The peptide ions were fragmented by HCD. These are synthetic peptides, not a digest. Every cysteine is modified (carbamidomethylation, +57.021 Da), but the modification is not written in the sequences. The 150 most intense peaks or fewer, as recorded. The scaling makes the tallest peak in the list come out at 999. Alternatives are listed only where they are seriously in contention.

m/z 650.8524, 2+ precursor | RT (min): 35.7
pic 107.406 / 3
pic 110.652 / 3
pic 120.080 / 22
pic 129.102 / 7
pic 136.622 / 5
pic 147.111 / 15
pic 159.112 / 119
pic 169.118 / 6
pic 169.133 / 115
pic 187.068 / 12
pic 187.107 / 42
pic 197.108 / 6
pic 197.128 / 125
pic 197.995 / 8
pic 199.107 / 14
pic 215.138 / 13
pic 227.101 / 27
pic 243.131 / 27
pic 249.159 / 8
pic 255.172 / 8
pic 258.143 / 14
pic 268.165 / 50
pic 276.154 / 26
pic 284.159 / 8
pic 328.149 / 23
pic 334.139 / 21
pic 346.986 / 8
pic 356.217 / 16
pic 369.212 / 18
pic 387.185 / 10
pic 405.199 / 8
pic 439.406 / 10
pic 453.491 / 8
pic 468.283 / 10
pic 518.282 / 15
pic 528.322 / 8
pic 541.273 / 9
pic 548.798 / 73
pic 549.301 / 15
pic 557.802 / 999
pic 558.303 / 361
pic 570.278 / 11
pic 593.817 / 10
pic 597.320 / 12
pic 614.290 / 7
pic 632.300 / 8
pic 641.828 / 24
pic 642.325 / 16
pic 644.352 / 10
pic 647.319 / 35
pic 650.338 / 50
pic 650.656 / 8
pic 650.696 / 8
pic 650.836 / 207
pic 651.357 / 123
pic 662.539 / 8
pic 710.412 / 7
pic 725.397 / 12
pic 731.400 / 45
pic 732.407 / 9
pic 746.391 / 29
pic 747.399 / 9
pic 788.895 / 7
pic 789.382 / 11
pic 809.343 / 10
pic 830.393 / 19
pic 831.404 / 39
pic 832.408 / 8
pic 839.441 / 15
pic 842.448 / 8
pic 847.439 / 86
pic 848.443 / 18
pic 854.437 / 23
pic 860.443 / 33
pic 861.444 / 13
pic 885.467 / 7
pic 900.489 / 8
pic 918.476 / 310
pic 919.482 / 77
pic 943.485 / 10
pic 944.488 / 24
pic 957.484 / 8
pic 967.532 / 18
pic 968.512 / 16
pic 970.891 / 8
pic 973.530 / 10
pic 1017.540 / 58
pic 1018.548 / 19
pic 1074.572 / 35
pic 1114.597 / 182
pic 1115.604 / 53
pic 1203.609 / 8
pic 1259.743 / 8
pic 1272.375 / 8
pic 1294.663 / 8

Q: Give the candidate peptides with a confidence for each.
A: SVPVATVELEEK (very strong)

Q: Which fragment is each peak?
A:
y1-H2O	129.10
y1	147.11
a2	159.11
int(VP-CO)	169.13
b2	187.11
int(VP)	197.13
int(EL-CO)	215.14
int(EL)	243.13
y2-H2O	258.14
int(PVA)	268.17
y2	276.15
b3	284.16
int(PVAT)	369.21
y3-H2O	387.19
y3	405.20
int(PVATV)	468.28
y4	518.28
y10-H2O²⁺	548.80
y10-H2O²⁺ iso1	549.30
y10²⁺	557.80
y10²⁺ iso1	558.30
int(PVATVE)	597.32
y5	647.32
y6	746.39
y6 iso1	747.40
y7	847.44
y7 iso1	848.44
y8	918.48
y8 iso1	919.48
y9	1017.54
y9 iso1	1018.55
y10	1114.60
y10 iso1	1115.60